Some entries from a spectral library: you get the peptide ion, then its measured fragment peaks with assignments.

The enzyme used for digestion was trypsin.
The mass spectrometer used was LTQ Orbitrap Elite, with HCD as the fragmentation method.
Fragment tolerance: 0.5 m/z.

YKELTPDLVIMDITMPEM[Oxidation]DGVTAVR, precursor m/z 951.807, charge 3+
175.1 8 y_1
213.2 11
326.3 11
360.2 9
425.2 13
446.3 12 y_4
514.1 17
538.2 13
546.0 94 y_10 2+
547.0 10
572.3 9
602.4 18 y_6
611.5 12 y_11 2+
635.4 20 b_5
701.0 9 b_12-H2O 2+
710.1 22 b_12 2+
728.9 10
766.5 11 b_13 2+
784.4 11
817.2 14 b_14 2+
864.4 12 y_8
874.7 10
943.4 10 b_8-NH3
993.5 11 y_9
1026.7 22
1027.7 13
1059.7 16 b_9
1060.6 20
1074.6 20
1090.5 100 y_10
1091.6 69 y_10 isotope
1092.6 20
1172.7 13 b_10
1221.6 16 y_11
1222.6 12 y_11 isotope
1258.7 11
1322.6 18 y_12
1323.7 18 y_12 isotope
1418.8 10 b_12
1419.8 16
ID confidence: firm, 99%

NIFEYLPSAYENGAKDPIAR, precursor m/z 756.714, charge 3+
183.1 6
200.2 60 a_2
201.2 7
228.1 21 b_2
229.1 3
249.1 5
277.1 15
278.1 3
375.3 9 b_3
440.2 16
441.3 4
456.3 29 y_4
457.3 6 y_4 isotope
504.3 6 b_4
653.0 4 y_12 2+
667.4 4 b_5
696.5 4 y_13 2+
736.4 6
737.1 3
745.2 100 y_14 2+
746.1 31
801.4 11 y_15 2+
802.1 20
883.2 24 y_16 2+
884.1 7
938.8 4
941.6 5 y_9
942.6 3 y_9 isotope
947.8 16 y_17 2+
948.6 7
1021.4 46 y_18 2+
1022.2 28
1033.5 6
1070.6 3 y_10
1233.7 6 y_11
1234.7 3 y_11 isotope
1488.8 13 y_14
1489.8 15 y_14 isotope
1490.8 5
1586.7 3
ID confidence: firm, 99%

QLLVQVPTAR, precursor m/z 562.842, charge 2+
129.1 5
130.1 4
133.1 6
173.2 5
175.1 5 y_1
185.1 4
196.2 9
197.1 9
201.1 4
214.2 26 a_2
224.1 10 b_2-H2O
225.2 4
228.1 7 y_2-H2O
242.2 19 b_2
327.2 5
337.2 8 b_3-H2O
338.2 13 b_3-NH3
355.2 16 b_3
409.3 6
415.2 5
436.4 6 b_4-H2O
437.3 10 b_4-NH3
444.3 40 y_4
445.3 8 y_4 isotope
454.3 4 b_4
520.5 5
534.3 4
543.4 23 y_5
544.5 9 y_5 isotope
545.3 10
554.0 100 prec-H2O 2+
565.3 4 b_5-NH3
654.4 6 y_6-NH3
655.4 5
671.4 53 y_6
672.4 16 y_6 isotope
770.5 37 y_7
771.5 11 y_7 isotope
883.6 39 y_8
884.5 19 y_8 isotope
ID confidence: firm, 99%